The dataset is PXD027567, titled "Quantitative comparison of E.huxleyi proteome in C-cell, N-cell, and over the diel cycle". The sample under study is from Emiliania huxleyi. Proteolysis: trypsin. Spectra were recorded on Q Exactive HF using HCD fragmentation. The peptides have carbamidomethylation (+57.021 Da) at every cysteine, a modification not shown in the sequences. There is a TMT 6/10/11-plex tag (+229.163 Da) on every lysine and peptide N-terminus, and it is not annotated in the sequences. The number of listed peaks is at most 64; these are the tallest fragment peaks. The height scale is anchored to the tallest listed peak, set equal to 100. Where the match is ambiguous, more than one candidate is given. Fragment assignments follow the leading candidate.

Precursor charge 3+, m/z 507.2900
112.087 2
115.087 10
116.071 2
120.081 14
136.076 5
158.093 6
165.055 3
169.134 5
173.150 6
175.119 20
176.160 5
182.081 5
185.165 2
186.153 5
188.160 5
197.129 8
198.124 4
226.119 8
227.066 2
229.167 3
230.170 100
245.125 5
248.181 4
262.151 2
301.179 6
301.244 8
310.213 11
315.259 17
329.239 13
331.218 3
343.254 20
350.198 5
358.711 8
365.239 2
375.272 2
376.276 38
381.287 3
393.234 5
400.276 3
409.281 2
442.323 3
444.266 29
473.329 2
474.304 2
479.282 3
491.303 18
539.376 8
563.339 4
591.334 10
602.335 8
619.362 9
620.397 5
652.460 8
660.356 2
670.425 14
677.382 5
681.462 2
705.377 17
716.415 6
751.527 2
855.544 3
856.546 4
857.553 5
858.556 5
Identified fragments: y1+ +K (376.28), y2+ +D (491.30), y3+ +Q (619.36), y4+ +P (716.42), y4++ (358.71), b1+ +V (329.24), b2+ +D (444.27), b3+ +F (591.33), b4+ +N (705.38), y3-NH3+ (602.34), y3-H2O++ (301.18), y4-NH3++ (350.20), a1+ (301.24), a3+ (563.34), a4+ (677.38), F immonium (120.08), tag ion (230.17)
Putative IDs:
- VDFNVPQDK 99%
Modified residues: only the fixed ones
Chemical formula: C63[13C]8H112N14[15N]2O20
Monoisotopic mass: 1518.8448 Da
Precursor mass error: +2.2 ppm
Matched intensity: 54%
Bond coverage: 8 of 8
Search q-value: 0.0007
Order taken from the database: none